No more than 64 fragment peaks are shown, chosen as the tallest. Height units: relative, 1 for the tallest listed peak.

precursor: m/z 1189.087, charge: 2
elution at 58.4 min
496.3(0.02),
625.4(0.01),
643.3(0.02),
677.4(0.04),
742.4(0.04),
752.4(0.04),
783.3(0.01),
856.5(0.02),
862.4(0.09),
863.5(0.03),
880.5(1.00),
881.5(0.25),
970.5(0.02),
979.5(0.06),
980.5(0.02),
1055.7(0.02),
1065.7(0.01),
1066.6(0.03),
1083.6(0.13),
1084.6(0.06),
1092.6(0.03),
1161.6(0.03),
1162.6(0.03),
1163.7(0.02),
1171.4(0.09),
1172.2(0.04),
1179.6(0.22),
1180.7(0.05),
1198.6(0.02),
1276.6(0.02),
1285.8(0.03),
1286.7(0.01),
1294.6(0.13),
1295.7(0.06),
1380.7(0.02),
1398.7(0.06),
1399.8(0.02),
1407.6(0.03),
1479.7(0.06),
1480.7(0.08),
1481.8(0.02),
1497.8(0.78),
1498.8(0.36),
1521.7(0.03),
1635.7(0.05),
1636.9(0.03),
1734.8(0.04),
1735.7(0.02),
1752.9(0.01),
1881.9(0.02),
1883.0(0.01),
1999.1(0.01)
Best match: HLQTYVNNLN(deam)SLVPGTEYEGK - 99%
PTMs: deamidation on N10
Bond coverage: 12 of 20
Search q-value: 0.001
Order taken from the database: H1-Y5, G15-T16, Y18-K21
Ion assignments: 496.3: y4, 643.3: b5, 742.4: b6, 752.4: y14-H2O++, 783.3: y7, 856.5: b7, 862.4: y8-H2O, 880.5: y8, 881.5: y8 isotope, 970.5: b8, 979.5: y9, 980.5: y9 isotope, 1066.6: b9-NH3, 1083.6: b9, 1084.6: b9 isotope, 1092.6: y10, 1161.6: y11-H2O, 1179.6: y11, 1198.6: b10, 1276.6: y12-H2O, 1285.8: b11, 1286.7: b11 isotope, 1294.6: y12, 1295.7: y12 isotope, 1380.7: b12-H2O, 1398.7: b12, 1399.8: b12 isotope, 1407.6: y13, 1479.7: b13-H2O, 1480.7: b13-NH3, 1481.8: b13-NH3 isotope, 1497.8: b13, 1498.8: b13 isotope, 1521.7: y14, 1635.7: y15, 1752.9: b16, 1881.9: b17, 1883.0: b17 isotope

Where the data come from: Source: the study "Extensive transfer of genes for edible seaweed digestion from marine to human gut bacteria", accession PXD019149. The biological material was derived from Bacteroides thetaiotaomicron. Recorded for this sample: strain: 3731. Cleavage enzyme: trypsin. Run on LTQ Orbitrap Classic, fragmented with CID. The fragment scans are low resolution (about ±0.5 m/z).